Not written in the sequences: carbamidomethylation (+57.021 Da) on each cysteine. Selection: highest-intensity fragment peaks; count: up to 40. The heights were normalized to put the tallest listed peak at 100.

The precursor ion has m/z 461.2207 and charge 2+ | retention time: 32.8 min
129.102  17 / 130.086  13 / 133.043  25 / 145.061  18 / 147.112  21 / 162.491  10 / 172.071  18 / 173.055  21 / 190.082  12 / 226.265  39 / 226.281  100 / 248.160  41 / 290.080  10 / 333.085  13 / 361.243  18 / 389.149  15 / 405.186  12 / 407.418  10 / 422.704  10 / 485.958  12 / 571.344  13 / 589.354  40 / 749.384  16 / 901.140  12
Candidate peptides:
1) DGCEVLTK, near certain, 99%
Formula: C37H64N10O15S | Explained intensity: 55% | Cleavages seen: 5 of 7 | Protein match: Methionine aminopeptidase (CHLRE_06g279750v5, A8J1Z0) | Location: 361-368 | Neutral mass: 920.427 Da
Fragment matches: y1-18 129.10, y1-17 130.09, imm C(cam) 133.04, a2 145.06, y1 147.11, b2 173.06, y2 248.16, internal-CE 290.08, b3 333.09, y3 361.24, internal-CEV 389.15, y5-18 571.34, y5 589.35, y6 749.38

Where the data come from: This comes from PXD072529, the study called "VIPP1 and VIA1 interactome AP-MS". Organisms in this study: Synechocystis sp. PCC 6803 and Chlamydomonas reinhardtii. Recorded for this sample: extract: co-immunoprecipitation eluate, in-gel trypsin digest. Digested with trypsin. The fragments were produced by HCD.